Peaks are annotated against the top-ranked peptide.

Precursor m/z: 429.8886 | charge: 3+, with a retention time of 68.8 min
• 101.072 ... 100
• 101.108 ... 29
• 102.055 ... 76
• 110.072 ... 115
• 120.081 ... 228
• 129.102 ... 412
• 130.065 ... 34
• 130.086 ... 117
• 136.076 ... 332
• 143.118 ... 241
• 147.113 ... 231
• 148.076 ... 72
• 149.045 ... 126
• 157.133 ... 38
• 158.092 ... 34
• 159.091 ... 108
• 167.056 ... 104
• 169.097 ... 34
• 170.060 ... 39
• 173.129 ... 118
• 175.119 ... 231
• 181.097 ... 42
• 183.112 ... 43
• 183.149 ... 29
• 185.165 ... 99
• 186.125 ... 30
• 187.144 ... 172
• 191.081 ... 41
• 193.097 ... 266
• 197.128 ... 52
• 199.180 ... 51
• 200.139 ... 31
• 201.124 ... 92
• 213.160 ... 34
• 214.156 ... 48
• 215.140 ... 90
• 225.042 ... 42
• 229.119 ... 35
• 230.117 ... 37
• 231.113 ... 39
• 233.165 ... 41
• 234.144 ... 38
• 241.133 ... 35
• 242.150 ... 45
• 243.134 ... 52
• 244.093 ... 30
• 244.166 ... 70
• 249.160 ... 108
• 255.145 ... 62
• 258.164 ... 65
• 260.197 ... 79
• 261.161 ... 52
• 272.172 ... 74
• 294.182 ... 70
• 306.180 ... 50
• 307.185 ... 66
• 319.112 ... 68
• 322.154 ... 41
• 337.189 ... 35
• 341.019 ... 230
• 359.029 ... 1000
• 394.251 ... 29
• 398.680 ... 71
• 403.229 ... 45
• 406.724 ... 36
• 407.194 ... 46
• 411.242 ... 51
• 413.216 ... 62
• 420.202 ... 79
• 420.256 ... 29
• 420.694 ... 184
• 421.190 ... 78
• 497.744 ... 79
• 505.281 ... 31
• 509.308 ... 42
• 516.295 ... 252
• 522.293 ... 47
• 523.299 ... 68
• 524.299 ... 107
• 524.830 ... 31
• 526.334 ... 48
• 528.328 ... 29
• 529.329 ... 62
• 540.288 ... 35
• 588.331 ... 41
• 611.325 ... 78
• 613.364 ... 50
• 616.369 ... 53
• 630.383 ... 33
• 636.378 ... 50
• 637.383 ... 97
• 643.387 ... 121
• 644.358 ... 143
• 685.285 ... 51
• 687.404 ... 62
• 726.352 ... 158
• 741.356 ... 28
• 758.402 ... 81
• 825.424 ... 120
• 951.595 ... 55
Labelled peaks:
175.119: y1 +R
403.229: y3 +LD
540.288: y4 +H
611.325: y5 +A
726.352: y6 +D
825.424: y7 +V
413.216: y7²⁺
158.092: y1-NH3
497.744: y8-NH3²⁺
249.160: a2
110.072: imm. H
136.076: imm. Y
159.091: imm. W
Sequences that fit:
#1 IYWVDAHLDR (99%)
Molecular formula: C60H86N16O16
Calculated monoisotopic mass: 1286.6408 Da
Intensity explained: 16%
Protein match: Low-density lipoprotein receptor-related protein 4 (LRP4, O75096)
Protein's organism: Homo sapiens
Measured neutral mass: 1286.644 Da

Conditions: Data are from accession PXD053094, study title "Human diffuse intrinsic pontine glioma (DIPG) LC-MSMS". The sample was sourced from Homo sapiens. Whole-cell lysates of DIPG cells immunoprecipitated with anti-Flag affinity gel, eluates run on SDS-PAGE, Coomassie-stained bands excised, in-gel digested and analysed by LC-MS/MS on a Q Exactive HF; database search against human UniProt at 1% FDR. The sample: material: anti-Flag immunoprecipitate from whole-cell lysate; extract: Flag affinity pull-down, SDS-PAGE gel bands. Proteolysis was carried out with trypsin. Spectra from Q Exactive HF, fragmentation method HCD.